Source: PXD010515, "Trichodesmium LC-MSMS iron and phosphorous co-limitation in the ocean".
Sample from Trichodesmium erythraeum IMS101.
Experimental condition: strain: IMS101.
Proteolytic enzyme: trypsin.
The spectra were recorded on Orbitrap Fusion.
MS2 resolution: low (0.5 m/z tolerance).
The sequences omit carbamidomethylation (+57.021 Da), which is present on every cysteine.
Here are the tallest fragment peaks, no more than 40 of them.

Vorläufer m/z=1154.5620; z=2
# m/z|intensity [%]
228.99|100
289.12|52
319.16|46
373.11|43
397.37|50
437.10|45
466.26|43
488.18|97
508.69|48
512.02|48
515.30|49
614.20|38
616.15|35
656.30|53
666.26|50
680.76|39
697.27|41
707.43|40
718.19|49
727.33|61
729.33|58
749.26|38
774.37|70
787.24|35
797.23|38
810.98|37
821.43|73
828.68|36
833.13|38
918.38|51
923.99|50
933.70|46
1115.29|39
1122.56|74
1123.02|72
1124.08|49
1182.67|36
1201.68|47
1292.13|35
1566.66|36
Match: DIVCQIADEEKSDLIIM(ox)GSR [90%]
Modified residues: oxidation on M17
Molecular formula: C95H162N26O36S2
Theoretical neutral mass: 2307.1086 Da
Precursor error: +0.3 ppm
Intensity explained: 21%
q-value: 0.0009
From protein: UspA (Tery_4503, Q10W85)
Position in protein: 84-103
Species: Trichodesmium erythraeum
Order not fixed by the main ion series: D1-I2, V3-C4, A7-D8, E9-I16, G18-R20
Peak annotations:
b2 228.99
y3 319.16
y4 466.26
b4 488.18
b5 616.15
y12²⁺ 697.27
b6 729.33